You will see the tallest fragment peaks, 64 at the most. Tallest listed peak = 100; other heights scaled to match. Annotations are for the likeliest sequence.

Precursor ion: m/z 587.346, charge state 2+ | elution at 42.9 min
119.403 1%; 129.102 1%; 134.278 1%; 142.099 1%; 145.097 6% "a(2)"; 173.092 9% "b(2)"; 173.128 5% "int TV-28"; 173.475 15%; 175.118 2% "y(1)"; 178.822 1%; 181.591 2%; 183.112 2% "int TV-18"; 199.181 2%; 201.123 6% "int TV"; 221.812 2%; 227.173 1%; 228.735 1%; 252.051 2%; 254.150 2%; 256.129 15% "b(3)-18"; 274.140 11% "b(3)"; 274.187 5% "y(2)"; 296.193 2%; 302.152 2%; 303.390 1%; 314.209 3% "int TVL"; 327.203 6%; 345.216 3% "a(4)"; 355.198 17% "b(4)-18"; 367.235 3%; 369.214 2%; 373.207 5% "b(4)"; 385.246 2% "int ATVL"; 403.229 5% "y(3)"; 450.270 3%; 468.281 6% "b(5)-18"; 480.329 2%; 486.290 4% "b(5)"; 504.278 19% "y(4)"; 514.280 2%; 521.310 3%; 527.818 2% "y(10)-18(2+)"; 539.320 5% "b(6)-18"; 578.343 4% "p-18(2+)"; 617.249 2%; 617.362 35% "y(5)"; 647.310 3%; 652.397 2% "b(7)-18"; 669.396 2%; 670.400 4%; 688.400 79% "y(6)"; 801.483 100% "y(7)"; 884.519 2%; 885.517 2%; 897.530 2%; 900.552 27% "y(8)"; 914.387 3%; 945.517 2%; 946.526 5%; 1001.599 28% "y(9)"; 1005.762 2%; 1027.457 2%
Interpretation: TATVLALTEVR
Probability correct: 99%
Alternatives: none close
PTMs: none
Elemental formula: C51H92N14O17
Calculated monoisotopic mass: 1172.6765 Da
Cleavages seen: 9 of 10
Source protein: 60S ribosomal protein L8 (rpl8, B6JVX1)
Organism: Schizosaccharomyces japonicus
Observed mass: 1172.677 Da
Stretches of unproven order: T1-A2

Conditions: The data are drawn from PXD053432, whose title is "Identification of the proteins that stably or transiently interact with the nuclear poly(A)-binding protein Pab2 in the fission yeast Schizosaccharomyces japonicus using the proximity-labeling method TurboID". Organism: Schizosaccharomyces japonicus. The study asks which proteins stably or transiently associate with the nuclear poly(A)-binding protein Pab2 in fission yeast Schizosaccharomyces japonicus, as part of work on Pab2's role in centromeric heterochromatin. Biotinylated proteins from a strain expressing Pab2-TurboID were compared with those from the untagged parental strain. Sample conditions: material: vegetative cells; genotype: parental strain (untagged); treatment: no bait (parental control); extract: streptavidin enrichment of biotinylated proteins. The proteins had been digested by trypsin. Instrument and fragmentation method: Orbitrap Fusion, HCD.